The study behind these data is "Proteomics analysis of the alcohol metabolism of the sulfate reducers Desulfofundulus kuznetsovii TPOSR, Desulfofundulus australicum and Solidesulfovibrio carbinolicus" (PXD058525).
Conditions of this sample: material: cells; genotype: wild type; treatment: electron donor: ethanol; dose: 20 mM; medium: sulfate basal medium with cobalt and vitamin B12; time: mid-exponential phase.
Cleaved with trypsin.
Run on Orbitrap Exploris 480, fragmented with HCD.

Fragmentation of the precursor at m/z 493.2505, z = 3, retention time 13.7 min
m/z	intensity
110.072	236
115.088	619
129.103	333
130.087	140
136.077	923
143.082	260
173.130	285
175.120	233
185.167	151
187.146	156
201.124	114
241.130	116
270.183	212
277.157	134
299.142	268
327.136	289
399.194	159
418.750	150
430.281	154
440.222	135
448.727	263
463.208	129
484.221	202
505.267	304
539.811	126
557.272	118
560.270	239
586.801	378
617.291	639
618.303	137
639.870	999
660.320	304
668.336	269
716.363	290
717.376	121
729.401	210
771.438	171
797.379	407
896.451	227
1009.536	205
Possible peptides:
* AAYYLVHSMHSAK, confident
PTMs: none
Chemical formula: C67H100N18O18S
Calculated mass: 1476.7184 Da
Precursor error: +7.6 ppm
Matched intensity: 55%
Bond coverage: 6 of 12
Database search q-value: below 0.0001
Protein match: DUF2867 domain-containing protein (C3Y92_16105, A0A4P6HR32)
Observed mass: 1476.730 Da
Order taken from the database: S8-K13
Ions assigned:
110.072	236	imm. H
115.088	619	a_2+
129.103	333	y_1-H2O+
130.087	140	y_1-NH3+
136.077	923	imm. Y
143.082	260	b_2+
173.130	285	?
175.120	233	?
185.167	151	?
187.146	156	?
201.124	114	y_2-NH3+
241.130	116	?
270.183	212	?
277.157	134	internal-YL
299.142	268	internal-YY-CO
327.136	289	internal-YY
399.194	159	y_7++
418.750	150	?
430.281	154	?
440.222	135	internal-YYL
448.727	263	y_8++
463.208	129	?
484.221	202	?
505.267	304	y_9++
539.811	126	?
557.272	118	?
560.270	239	?
586.801	378	y_10++
617.291	639	?
618.303	137	?
639.870	999	?
660.320	304	y_6+
668.336	269	y_11++
716.363	290	?
717.376	121	?
729.401	210	?
771.438	171	?
797.379	407	y_7+
896.451	227	y_8+
1009.536	205	y_9+